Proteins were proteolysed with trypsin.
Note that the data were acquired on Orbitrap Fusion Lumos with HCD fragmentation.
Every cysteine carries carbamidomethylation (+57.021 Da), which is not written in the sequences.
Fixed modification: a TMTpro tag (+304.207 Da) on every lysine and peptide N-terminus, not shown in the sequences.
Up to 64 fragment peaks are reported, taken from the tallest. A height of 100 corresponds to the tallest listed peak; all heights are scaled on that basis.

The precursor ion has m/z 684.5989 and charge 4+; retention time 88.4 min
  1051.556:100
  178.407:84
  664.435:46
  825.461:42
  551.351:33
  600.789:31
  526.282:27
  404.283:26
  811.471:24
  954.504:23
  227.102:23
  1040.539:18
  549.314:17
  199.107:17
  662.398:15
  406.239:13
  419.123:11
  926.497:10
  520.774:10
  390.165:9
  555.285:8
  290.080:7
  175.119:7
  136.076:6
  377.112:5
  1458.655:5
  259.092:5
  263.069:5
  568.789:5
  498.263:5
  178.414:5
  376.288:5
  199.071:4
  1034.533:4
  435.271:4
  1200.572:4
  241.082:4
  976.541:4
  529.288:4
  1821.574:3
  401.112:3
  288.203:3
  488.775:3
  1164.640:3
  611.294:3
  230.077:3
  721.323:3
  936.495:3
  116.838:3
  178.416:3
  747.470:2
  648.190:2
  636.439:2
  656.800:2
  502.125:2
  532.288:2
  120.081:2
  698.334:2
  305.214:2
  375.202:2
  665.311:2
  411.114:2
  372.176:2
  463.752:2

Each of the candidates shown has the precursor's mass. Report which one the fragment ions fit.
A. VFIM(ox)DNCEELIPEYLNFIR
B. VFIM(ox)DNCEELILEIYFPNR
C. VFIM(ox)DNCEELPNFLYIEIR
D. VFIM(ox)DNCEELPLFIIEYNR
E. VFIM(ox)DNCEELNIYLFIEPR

A, that is, VFIM(ox)DNCEELIPEYLNFIR.

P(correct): 99%
Explained peaks:
1051.556 → y8
664.435 → b3
825.461 → y6
551.351 → b2
526.282 → y8++
404.283 → b1
811.471 → b4
954.504 → y7
227.102 → internal PE
1040.539 → b6
549.314 → y4
199.107 → internal PE-CO
662.398 → y5
419.123 → internal CEE
926.497 → b5
390.165 → internal PEY
290.080 → internal CE
175.119 → y1
136.076 → imm Y
377.112 → internal M(ox)DN
1458.655 → b9
259.092 → internal EE
263.069 → internal M(ox)D
376.288 → a1
1034.533 → y8-NH3
435.271 → y3
1200.572 → b7
241.082 → internal EE-H2O
976.541 → b6-CH4SO
401.112 → internal CEE-H2O
288.203 → y2
1164.640 → y9
230.077 → internal DN
936.495 → y7-H2O
747.470 → b4-CH4SO
636.439 → a3
532.288 → y4-NH3
120.081 → imm F
305.214 → intact tag
375.202 → internal LNF
372.176 → internal EEL